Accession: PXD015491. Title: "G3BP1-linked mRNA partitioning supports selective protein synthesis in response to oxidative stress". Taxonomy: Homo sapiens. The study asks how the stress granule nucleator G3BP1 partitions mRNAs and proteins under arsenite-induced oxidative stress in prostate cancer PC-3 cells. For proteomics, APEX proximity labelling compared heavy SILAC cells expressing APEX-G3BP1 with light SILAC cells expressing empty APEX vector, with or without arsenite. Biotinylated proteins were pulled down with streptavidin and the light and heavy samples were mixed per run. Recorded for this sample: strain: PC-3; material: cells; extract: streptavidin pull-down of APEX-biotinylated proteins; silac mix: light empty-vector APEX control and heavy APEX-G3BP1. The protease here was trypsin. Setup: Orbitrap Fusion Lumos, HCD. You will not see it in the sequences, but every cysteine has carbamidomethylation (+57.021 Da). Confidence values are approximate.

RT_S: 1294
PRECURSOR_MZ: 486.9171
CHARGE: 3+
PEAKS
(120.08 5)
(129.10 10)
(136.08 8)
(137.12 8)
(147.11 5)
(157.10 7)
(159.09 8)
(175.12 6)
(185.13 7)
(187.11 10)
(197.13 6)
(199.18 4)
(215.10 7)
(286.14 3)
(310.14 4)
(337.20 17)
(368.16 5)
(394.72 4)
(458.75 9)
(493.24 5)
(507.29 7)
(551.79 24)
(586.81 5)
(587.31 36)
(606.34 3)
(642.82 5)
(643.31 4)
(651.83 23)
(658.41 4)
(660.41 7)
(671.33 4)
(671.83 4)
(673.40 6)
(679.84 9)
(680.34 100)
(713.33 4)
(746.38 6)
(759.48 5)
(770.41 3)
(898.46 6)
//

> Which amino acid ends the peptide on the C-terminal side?
The residue is arginine (R).

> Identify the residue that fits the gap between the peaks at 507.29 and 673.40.
Measured gap 166.11 versus residue mass 166.11: a match to arginine (R) with a heavy SILAC label.

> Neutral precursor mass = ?
Using (m/z − 1.00728) × 3, the mass is 1457.729 Da.

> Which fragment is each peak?
  129.10 a2
  157.10 b2
  159.09 Imm-W
  185.13 y1
  286.14 b3
  337.20 y6²⁺
  394.72 y7²⁺
  458.75 y8²⁺
  507.29 y5
  551.79 y9²⁺
  587.31 y10²⁺
  642.82 y11-H2O²⁺
  643.31 y11-NH3²⁺
  651.83 y11²⁺
  671.83 y12-NH3²⁺
  673.40 y6
  680.34 y12²⁺
  770.41 y7-H2O

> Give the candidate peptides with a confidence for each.
VGEAWQDR[Label:13C(6)15N(4)]PGAPR[Label:13C(6)15N(4)] - secure, 99%